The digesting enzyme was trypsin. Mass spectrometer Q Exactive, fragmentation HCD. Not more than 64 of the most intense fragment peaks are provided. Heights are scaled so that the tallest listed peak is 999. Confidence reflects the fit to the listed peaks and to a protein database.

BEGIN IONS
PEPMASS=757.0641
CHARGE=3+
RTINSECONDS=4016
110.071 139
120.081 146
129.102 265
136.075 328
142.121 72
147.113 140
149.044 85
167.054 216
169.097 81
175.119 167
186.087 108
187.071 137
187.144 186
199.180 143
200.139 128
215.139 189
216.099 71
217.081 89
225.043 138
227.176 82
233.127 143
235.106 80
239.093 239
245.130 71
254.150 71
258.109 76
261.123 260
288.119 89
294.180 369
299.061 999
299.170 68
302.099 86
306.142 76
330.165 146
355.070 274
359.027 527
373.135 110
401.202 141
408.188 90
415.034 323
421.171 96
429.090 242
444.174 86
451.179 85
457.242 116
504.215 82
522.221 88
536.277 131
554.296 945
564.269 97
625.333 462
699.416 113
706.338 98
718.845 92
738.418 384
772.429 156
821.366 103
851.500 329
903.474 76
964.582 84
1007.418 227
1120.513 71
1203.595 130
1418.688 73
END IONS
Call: ITDAYAADADIANLLLAPYFK (0.99)
Formula: C106H161N23O32 | Monoisotopic mass: 2268.1678 Da | Precursor mass error: +1.2 ppm | Intensity explained: 57% | Backbone bonds with an ion: 15 of 20 | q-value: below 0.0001 | Observed mass: 2268.170 Da | Order not shown by the fragments: I1-T2, A9-I11, A12-N13
Peak labels: 147.113 -> y1, 294.180 -> y2, 457.242 -> y3, 554.296 -> y4, 625.333 -> y5, 738.418 -> y6, 851.500 -> y7, 964.582 -> y8, 215.139 -> b2, 330.165 -> b3, 401.202 -> b4, 564.269 -> b5, 706.338 -> b7, 821.366 -> b8, 1120.513 -> b11, 1418.688 -> b14, 129.102 -> y1-H2O, 187.144 -> a2, 169.097 -> int(AP), 186.087 -> int(AN), 187.071 -> int(DA), 199.180 -> int(LL-CO), 217.081 -> int(TD), 227.176 -> int(LL), 233.127 -> int(PY-CO), 235.106 -> int(AY), 258.109 -> int(AAD), 261.123 -> int(PY), 288.119 -> int(TDA), 299.170 -> int(IAN), 302.099 -> int(DAD), 306.142 -> int(AYA), 373.135 -> int(ADAD), 408.188 -> int(PYF), 421.171 -> int(DAYA), 451.179 -> int(TDAY), 120.081 -> immonium F, 136.075 -> immonium Y